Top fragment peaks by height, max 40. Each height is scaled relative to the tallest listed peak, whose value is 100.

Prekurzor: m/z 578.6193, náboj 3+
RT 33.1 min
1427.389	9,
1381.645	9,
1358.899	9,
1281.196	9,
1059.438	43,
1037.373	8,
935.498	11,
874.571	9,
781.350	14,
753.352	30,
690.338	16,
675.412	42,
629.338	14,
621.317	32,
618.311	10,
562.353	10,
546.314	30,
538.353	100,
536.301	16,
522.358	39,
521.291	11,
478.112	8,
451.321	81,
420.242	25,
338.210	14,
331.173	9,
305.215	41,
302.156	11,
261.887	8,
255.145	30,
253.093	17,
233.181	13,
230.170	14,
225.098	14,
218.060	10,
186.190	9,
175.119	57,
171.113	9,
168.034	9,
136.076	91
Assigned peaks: 451.321 [y1], 538.353 [y2], 675.412 [y3], 338.210 [y3(2+)], 420.242 [b1], 621.317 [b4], 781.350 [b5], 1059.438 [b7], 935.498 [y5-H2O], 536.301 [a3], 753.352 [a5], 218.060 [int(GC[Carbamidomethyl])], 225.098 [int(HS)], 253.093 [int(DH)], 136.076 [immonium Y], 305.215 [whole tag]
Proposed sequence: [TMTpro]-DGSGC[Carbamidomethyl]YDHSK[TMTpro]
Reliability: 99%
Elemental formula: C60[13C]14H114N16[15N]4O25S
Precursor error: +1.4 ppm
Explained intensity: 62%
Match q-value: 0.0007
Residues the ladder does not order: G2-G4, Y6-D7

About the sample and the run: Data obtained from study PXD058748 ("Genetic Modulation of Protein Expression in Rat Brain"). The origin of the sample is Rattus norvegicus. Conditions of this sample: material: whole brain. The peptides result from digestion with trypsin. The measurements used Orbitrap Fusion as the mass spectrometer and HCD for fragmentation.